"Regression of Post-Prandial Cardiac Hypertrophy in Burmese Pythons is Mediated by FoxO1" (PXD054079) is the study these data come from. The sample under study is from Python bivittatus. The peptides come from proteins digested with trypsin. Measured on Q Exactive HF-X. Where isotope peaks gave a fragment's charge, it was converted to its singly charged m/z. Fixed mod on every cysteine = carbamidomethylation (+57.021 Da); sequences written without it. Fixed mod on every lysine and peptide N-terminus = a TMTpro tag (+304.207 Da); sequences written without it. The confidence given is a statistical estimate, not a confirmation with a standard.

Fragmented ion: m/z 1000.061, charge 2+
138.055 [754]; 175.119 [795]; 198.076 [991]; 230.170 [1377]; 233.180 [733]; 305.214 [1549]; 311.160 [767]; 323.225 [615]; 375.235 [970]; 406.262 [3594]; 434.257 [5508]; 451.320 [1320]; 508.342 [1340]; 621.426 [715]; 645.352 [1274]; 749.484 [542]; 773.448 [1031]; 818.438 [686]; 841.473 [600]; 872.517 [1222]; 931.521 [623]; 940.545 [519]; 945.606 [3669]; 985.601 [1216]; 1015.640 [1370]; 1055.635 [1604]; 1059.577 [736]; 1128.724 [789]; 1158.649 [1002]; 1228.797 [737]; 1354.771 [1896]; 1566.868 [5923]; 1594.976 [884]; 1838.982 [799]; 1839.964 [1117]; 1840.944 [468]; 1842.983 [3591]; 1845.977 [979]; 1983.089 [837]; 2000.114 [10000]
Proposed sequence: EPNPVVQLSIQDVTR
Reliability: 0.99
Modifications: only the fixed ones | Monoisotopic mass: 1998.1070 Da | Intensity explained: 30% | Order not shown by the fragments: P2-N3, P4-V5, S9-D12, V13-T14
Annotated peaks:
- y1, 175.119
- y3, 375.235
- y7, 818.438
- y8, 931.521
- y9, 1059.577
- y10, 1158.649
- y12, 1354.771
- b1, 434.257
- b3, 645.352
- b5, 841.473
- b6, 940.545
- a1, 406.262
- intact tag, 305.214